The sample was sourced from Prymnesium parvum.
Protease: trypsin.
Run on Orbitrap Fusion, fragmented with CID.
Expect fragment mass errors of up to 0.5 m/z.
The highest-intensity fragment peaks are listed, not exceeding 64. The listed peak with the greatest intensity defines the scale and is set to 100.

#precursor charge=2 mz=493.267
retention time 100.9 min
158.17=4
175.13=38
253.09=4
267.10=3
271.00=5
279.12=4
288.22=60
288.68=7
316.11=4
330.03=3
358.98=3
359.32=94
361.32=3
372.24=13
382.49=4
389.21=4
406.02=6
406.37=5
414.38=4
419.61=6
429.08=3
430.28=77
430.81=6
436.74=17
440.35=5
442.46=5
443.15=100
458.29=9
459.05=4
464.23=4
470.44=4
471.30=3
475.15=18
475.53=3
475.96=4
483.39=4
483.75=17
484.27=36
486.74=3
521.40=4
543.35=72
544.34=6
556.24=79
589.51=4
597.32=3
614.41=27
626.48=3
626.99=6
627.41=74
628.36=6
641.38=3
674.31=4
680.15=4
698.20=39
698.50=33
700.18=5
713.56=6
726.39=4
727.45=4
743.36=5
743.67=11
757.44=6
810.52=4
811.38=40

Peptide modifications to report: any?
Yes, modified as follows: acetylation on the N-terminus.

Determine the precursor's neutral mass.
Computed: 984.519 Da. Method: (m/z − 1.00728) × 2.

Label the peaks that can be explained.
y1 at 175.13, y2 at 288.22, y3 at 359.32, y4 at 430.28, y5 at 543.35, y6 at 614.41, y7 at 743.67, y8²⁺ at 436.74, b3 at 372.24, b4 at 443.15, b5 at 556.24, b6 at 627.41, b7 at 698.20, b8 at 811.38, y1-NH3 at 158.17, y7-NH3 at 726.39, precursor-H2O²⁺ at 484.27, y5 13C at 544.34, b6 13C at 628.36

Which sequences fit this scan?
[Acetyl]-AEEALAALR
Match probability: 99%

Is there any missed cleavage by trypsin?
No site was missed.

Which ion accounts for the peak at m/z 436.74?
The peak at m/z 436.74 belongs to y8²⁺, i.e. the last 8 residues (EEALAALR), charge 2+.

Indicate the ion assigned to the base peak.
For m/z 443.15, the assignment is b4: the first 4 residues (AEEA), charge 1+.